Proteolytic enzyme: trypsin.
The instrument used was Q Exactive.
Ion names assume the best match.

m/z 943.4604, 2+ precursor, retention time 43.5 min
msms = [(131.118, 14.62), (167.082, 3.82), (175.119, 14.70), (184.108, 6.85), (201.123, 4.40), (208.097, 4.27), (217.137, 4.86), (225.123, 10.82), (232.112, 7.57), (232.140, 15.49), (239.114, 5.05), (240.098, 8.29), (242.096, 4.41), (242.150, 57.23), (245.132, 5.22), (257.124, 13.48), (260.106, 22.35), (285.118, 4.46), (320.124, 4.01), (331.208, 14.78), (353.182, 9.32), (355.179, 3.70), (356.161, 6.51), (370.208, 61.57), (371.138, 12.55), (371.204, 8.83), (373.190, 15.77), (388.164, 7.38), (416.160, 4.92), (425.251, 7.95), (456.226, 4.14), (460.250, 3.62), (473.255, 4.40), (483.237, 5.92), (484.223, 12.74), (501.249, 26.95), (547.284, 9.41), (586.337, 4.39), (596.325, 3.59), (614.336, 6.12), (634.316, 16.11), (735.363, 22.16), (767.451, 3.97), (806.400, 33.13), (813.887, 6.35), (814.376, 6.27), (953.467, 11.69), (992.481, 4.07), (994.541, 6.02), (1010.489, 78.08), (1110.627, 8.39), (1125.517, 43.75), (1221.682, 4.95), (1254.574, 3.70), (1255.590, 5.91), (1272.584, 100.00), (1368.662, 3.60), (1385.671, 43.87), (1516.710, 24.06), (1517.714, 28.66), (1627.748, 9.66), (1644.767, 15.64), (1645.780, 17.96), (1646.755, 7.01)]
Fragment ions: none made
Candidate: no peptide assigned
Precursor neutral mass: 1884.906 Da